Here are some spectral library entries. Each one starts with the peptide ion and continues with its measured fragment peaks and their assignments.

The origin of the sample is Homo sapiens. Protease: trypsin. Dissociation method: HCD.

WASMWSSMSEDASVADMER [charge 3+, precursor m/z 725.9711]
130.066 60
159.080 13 AS internal
159.093 90 immonium W
159.114 66 SV-CO internal
175.121 119 y1
185.167 17
187.073 13 DA internal
187.109 17 SV internal
217.084 51 SE internal
230.131 20 a2
256.095 22
258.126 62 b2
294.954 18
299.066 16
304.165 68 y2
327.149 16 b3-H2O
332.112 79 SED internal
345.159 59 b3
403.151 17 SEDA internal
435.150 14
435.206 275 y3
444.220 16
448.203 14 a4
458.190 42 b4-H2O
463.154 19 MSED internal
472.172 17
476.205 30 b4
527.208 20
533.213 13 y4-NH3
545.229 29
550.237 377 y4
552.232 17
573.232 15
604.249 15 y5-NH3
617.260 16
621.273 999 y5
634.281 17
637.220 66
644.268 17 b5-H2O
662.284 110 b5
690.247 13
708.254 39
720.342 259 y6
731.298 21 b6-H2O
749.316 17 b6
807.375 361 y7
809.371 19
818.341 41 b7-H2O
823.303 19
836.341 36 b7
875.458 14
878.412 87 y8
931.358 15
949.384 44 b8-H2O
967.387 48 b8
973.726 13
975.418 25 y9-H2O
993.435 86 y9
1122.481 16 y10
1165.447 16 b10-H2O
1183.463 17 b10
1209.523 13 y11
1298.492 58 b11
1438.550 60 b13-H2O
Estimated confidence: secure, 98%

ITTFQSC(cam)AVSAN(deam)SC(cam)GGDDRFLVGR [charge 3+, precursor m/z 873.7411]
110.657 56
120.081 76 immonium F
131.145 59
133.612 55
153.292 51
158.638 49
185.092 63
187.145 90 a2
197.129 77 b2-H2O
215.140 65 b2
221.129 53
225.124 61
276.136 68 FQ internal
298.176 227 b3-H2O
302.279 50
351.423 53
367.289 59
401.854 53
411.725 60
444.915 57
446.250 62
538.268 55
574.030 57
639.983 50
669.817 730 y12++
695.337 70
727.326 252 y13++
727.830 277 y13++ 13C
735.347 65
762.847 76 y14++
763.342 256
764.680 69
782.403 91
796.357 70
806.365 787 y15++
855.900 469 y16++
862.491 70 y7
891.416 319 y17++
971.430 375 y18++
1014.947 999 y19++
1070.463 219 y20-NH3++
1078.980 416 y20++
1123.868 59
1152.508 294 y21++
1203.028 229 y22++
1253.545 127 y23++
2149.231 71
2202.278 70
Estimated confidence: secure, 99%

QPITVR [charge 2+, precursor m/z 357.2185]
112.087 17 immonium R-NH3
115.087 15
116.071 25
129.066 19
142.098 19
157.108 13 y1-H2O
158.092 84 y1-NH3
173.129 55 TV-CO internal
175.119 458 y1
180.113 229
181.097 240
183.149 22
187.144 40 IT-CO internal
197.128 43 IT-H2O internal
201.123 35 TV internal
208.108 436 b2-H2O
209.092 273 b2-NH3
215.139 47 IT internal
244.663 15 y4++
257.160 61 y2-NH3
274.187 245 y2
285.009 14
287.007 44
293.189 29 y5++
294.182 27
296.168 27
296.197 14
321.192 21 b3-H2O
325.212 35
326.202 17
331.208 47
339.207 22
340.198 18
348.213 999 precursor-H2O++
359.028 38
375.235 862 y3
378.212 16
385.222 12
404.228 36
405.213 60
422.239 80 b4-H2O
423.232 28
444.293 41
470.308 60 y4-H2O
471.296 33 y4-NH3
488.319 719 y4
493.312 45
498.303 30
503.301 14
521.307 40 b5-H2O
539.325 15
585.374 51 y5
Estimated confidence: secure, 99%